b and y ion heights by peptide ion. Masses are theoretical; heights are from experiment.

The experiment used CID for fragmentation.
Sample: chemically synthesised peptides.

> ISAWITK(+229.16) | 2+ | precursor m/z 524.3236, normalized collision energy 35
201.12 10 b2
272.16 30 b3
376.28 480 y1
388.75 80 y4^2
424.27 100 y5^2
458.24 390 b4
467.78 50 y6^2
477.32 999 y2
571.32 330 b5
590.41 559 y3
672.37 150 b6
776.49 130 y4
847.52 40 y5

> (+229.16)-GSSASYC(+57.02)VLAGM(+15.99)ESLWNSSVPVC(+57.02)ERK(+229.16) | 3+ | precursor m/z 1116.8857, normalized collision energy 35
376.28 111 y1
509.29 444 y6^2
532.38 111 y2
702.88 111 y10^2
782.39 111 b6
795.92 111 y11^2
895.97 333 y13^2
942.42 222 b7
960.50 111 y14^2
1017.57 999 y6
1034.01 111 y15^2
1041.49 555 b8
1062.52 111 y16^2
1098.04 444 y17^2
1154.57 444 b9
1203.67 111 y8
1225.61 444 b10
1282.63 111 b11
1284.13 111 y20^2
1290.70 111 y9
1404.75 333 y10
1409.18 111 y22^2
1429.67 111 b12
1487.19 222 b25^2
1558.71 111 b13
1590.83 222 y11

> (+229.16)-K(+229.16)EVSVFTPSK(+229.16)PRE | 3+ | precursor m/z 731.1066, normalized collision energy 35
294.22 30 b1^2
358.74 120 b2^2
379.74 40 y4^2
401.21 90 y3
408.27 220 b3^2
423.26 20 y5^2
451.79 609 b4^2
471.78 180 y6^2
501.32 509 b5^2
522.31 80 y7^2
574.86 789 b6^2
587.43 170 b1
595.84 110 y8^2
625.38 370 b7^2
645.37 170 y9^2
673.91 130 b8^2
716.47 999 b2
738.42 20 y11^2
758.47 40 y4
802.95 50 y12^2
815.54 80 b3
845.50 100 y5
896.05 310 b10^2
902.57 120 b4
942.56 749 y6
944.58 130 b11^2
1001.64 140 b5
1022.63 30 b12^2
1043.60 270 y7
1148.71 100 b6
1190.67 270 y8
1249.76 90 b7
1289.74 50 y9
1376.77 80 y10
1475.84 30 y11
1604.88 10 y12

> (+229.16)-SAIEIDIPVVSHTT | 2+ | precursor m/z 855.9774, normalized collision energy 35
358.17 50 y3
427.24 80 y8^2
445.20 80 y4
501.32 60 b3
544.27 70 y5
605.82 70 y11^2
643.34 20 y6
662.36 40 y12^2
697.88 40 y13^2
740.39 519 y7
743.45 240 b5
745.92 170 b12^2
796.45 270 b13^2
858.48 10 b6
968.50 30 y9
971.56 999 b7
1068.61 30 b8
1167.68 140 b9
1210.63 20 y11
1266.75 240 b10
1353.78 130 b11

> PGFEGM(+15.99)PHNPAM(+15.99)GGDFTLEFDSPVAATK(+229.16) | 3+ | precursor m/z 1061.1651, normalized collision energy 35
376.28 110 y1
408.26 20 y6^2
431.19 60 b4
451.78 20 y7^2
477.32 170 y2
488.21 30 b5
492.21 10 b9^2
540.73 10 b10^2
548.36 240 y3
576.25 20 b11^2
619.40 300 y4
635.25 50 b6
647.35 20 y10^2
649.77 20 b12^2
678.28 20 b13^2
703.89 20 y11^2
706.79 20 b14^2
718.47 100 y5
732.30 80 b7
754.41 20 y12^2
764.30 170 b15^2
815.52 999 y6
827.95 20 y13^2
837.84 60 b16^2
869.36 110 b8
885.46 50 y14^2
888.36 120 b17^2
902.55 739 y7
913.97 70 y15^2
942.48 50 y16^2
944.90 80 b18^2
983.40 290 b9
1009.42 180 b19^2
1016.00 50 y17^2
1017.58 509 y8
1080.46 20 b10
1082.96 120 b20^2
1100.05 290 y19^2
1140.47 809 b21^2
1151.49 150 b11
1157.07 50 y20^2
1164.65 500 y9
1183.99 180 b22^2
1225.60 30 y21^2
1232.51 50 b23^2
1274.12 140 y22^2
1282.05 190 b24^2
1293.69 300 y10
1298.53 100 b12
1317.57 210 b25^2
1347.64 30 y23^2
1353.09 60 b26^2
1355.55 30 b13
1376.15 40 y24^2
1403.61 70 b27^2
1406.77 120 y11
1412.57 40 b14
1440.67 20 y25^2
1507.82 70 y12
1514.21 50 y26^2
1527.60 60 b15
1654.89 50 y13
1674.67 20 b16
1775.72 20 b17
1888.80 10 b18

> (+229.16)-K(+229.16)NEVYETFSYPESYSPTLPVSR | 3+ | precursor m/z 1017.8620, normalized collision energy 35
351.24 12 b2^2
415.76 81 b3^2
428.75 12 y8^2
458.27 151 y4
465.29 58 b4^2
571.36 58 y5
587.43 70 b1
611.35 128 b6^2
618.32 23 y11^2
661.87 290 b7^2
666.84 279 y12^2
672.40 46 y6
701.47 70 b2
735.41 302 b8^2
748.38 35 y13^2
769.46 813 y7
778.92 453 b9^2
830.51 81 b3
856.49 314 y8
860.45 488 b10^2
865.43 35 y15^2
908.98 93 b11^2
915.95 35 y16^2
929.58 139 b4
973.50 349 b12^2
980.47 139 y17^2
1092.65 70 b5
1098.55 128 b14^2
1106.58 186 y10
1111.54 23 y19^2
1142.06 256 b15^2
1176.06 12 y20^2
1190.59 46 b16^2
1221.69 46 b6
1233.08 23 y21^2
1235.63 70 y11
1241.11 35 b17^2
1297.66 383 b18^2
1322.74 46 b7
1332.68 999 y12
1346.18 23 b19^2
1395.72 46 b20^2
1439.23 35 b21^2
1469.80 46 b8
1495.74 105 y13
1556.84 70 b9
1582.77 105 y14
1719.90 105 b10
1729.84 23 y15

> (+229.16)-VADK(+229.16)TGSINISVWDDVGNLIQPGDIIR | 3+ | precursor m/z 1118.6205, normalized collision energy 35
400.28 42 b2
401.29 74 y3
436.78 21 b4^2
456.27 32 y8^2
487.31 96 b5^2
512.81 11 y9^2
515.30 106 b3
516.31 21 y4
559.33 85 b7^2
569.83 42 y10^2
573.34 74 y5
615.88 21 b8^2
670.39 563 y6
672.90 191 b9^2
705.39 21 y13^2
729.44 298 b10^2
762.90 53 y14^2
772.96 202 b11^2
798.45 351 y7
822.49 85 b12^2
855.94 64 y15^2
872.56 106 b4
905.48 64 y16^2
911.53 106 y8
915.53 117 b13^2
948.99 21 y17^2
973.61 298 b5
1005.54 74 y18^2
1024.61 159 y9
1030.63 606 b6
1062.56 106 y19^2
1080.09 446 b16^2
1138.66 74 y10
1162.62 42 y21^2
1165.62 340 b18^2
1191.13 21 y22^2
1195.68 340 y11
1222.17 446 b19^2
1230.75 96 b8
1241.65 21 y23^2
1278.71 670 b20^2
1294.75 223 y12
1342.74 999 b21^2
1344.79 96 b9
1409.77 149 y13
1419.77 138 b23^2
1420.28 106 y24^2
1457.87 74 b10
1477.29 106 b24^2
1477.79 181 y25^2
1513.31 128 y26^2
1524.80 223 y14
1533.83 85 b25^2
1544.90 21 b11
1590.37 159 b26^2
1643.97 64 b12
1710.88 106 y15
1830.05 21 b13
1896.98 64 y17

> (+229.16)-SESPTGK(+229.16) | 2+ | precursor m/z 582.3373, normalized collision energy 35
316.20 20 y4^2
317.20 170 b1
359.72 20 y5^2
376.28 200 y1
424.24 10 y6^2
433.30 210 y2
446.24 849 b2
533.28 729 b3
534.34 300 y3
630.33 60 b4
631.40 999 y4
718.43 979 y5
731.38 120 b5
788.40 80 b6
847.47 210 y6

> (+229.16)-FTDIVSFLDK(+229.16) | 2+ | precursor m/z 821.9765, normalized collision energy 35
376.28 629 y1
377.24 170 b1
478.29 50 b2
491.30 110 y2
593.31 999 b3
604.39 130 y3
706.40 270 b4
751.46 130 y4
805.47 290 b5
838.49 300 y5
892.50 100 b6
937.56 250 y6
1039.57 70 b7
1050.64 659 y7
1152.65 110 b8
1165.67 90 y8
1266.71 160 y9
1267.68 659 b9

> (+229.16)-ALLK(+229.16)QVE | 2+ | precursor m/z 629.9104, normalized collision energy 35
301.21 160 b1
375.19 10 y3
414.29 180 b2
442.82 280 b4^2
479.81 10 y6^2
506.85 999 b5^2
527.38 150 b3
556.38 899 b6^2
732.45 230 y4
845.53 220 y5
884.63 40 b4
958.61 260 y6
1012.69 10 b5

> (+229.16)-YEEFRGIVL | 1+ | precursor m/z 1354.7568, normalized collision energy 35
393.23 50 b1
522.28 230 b2
557.38 40 y5
651.32 410 b3
704.45 999 y6
798.39 280 b4
833.49 649 y7
954.49 729 b5
962.53 80 y8
1011.51 130 b6
1124.59 290 b7
1223.66 959 b8

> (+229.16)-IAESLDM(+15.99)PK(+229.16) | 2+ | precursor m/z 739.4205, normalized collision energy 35
343.25 55 b1
376.28 111 y1
473.33 166 y2
543.33 166 b3
620.36 389 y3
630.37 55 b4
858.48 999 b6
935.51 111 y6
1005.51 111 b7
1135.59 111 y8

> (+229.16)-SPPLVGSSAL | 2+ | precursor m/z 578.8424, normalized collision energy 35
317.20 222 b1
434.22 999 y5
533.29 777 y6
624.39 887 b4
723.46 777 b5
840.48 222 y9
867.51 222 b7
954.55 111 b8

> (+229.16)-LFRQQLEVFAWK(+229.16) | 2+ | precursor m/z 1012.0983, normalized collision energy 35
343.25 275 b1
376.28 825 y1
490.32 116 b2
508.32 29 b6^2
561.33 29 y7^2
562.36 941 y2
572.84 217 b7^2
622.37 246 b8^2
633.39 724 y3
646.42 203 b3
689.39 29 y9^2
695.91 362 b9^2
731.42 463 b10^2
767.44 72 y10^2
774.48 116 b4
780.46 912 y4
824.46 188 b11^2
840.97 174 y11^2
879.53 854 y5
902.54 188 b5
1015.62 58 b6
1121.66 232 y7
1144.67 999 b7
1243.74 420 b8
1249.71 101 y8
1377.77 188 y9
1390.80 434 b9
1461.84 594 b10
1533.87 43 y10
1647.92 434 b11
1680.94 58 y11